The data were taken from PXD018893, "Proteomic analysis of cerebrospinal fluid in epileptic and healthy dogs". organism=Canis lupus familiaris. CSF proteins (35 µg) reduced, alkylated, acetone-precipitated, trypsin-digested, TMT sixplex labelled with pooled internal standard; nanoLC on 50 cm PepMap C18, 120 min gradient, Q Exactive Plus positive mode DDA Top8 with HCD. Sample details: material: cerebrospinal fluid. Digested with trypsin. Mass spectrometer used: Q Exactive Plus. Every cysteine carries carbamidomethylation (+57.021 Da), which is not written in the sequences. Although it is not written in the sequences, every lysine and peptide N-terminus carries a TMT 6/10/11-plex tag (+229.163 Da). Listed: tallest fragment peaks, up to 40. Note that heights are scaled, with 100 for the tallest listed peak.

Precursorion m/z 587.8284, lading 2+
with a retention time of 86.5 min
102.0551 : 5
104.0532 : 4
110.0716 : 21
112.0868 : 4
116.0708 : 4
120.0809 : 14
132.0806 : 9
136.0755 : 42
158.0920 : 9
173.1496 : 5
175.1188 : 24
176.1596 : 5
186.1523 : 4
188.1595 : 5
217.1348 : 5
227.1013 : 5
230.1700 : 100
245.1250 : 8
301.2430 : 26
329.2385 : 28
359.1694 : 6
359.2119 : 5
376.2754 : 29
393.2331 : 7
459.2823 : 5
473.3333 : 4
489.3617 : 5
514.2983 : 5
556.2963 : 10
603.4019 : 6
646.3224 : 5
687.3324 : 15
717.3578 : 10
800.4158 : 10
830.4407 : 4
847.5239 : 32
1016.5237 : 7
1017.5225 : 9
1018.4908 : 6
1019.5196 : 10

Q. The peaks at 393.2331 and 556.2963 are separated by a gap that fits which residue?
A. Measured gap 163.0632 versus residue mass 163.0633: a match to tyrosine (Y).

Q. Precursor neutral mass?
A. 1173.642 Da = 2 × (m/z − 1.00728).

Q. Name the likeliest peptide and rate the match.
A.
1. YYMILSR | very likely, 95%

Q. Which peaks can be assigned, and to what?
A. tag ion (230.17); immonium Y (136.08); y1 (175.12); b3 (687.33); b2 (556.30); b4 (800.42); y1-NH3 (158.09); y2-NH3 (245.13); b1 (393.23); immonium R-NH3 (112.09); immonium M (104.05)

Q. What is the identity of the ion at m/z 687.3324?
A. At m/z 687.3324: b3, corresponding to the first 3 residues (YYM), charge 1+.

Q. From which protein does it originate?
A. C4a anaphylatoxin (LOC481722, A0A8P0PB17), residues 659 to 665 (not unique: other genes encoding it, 1).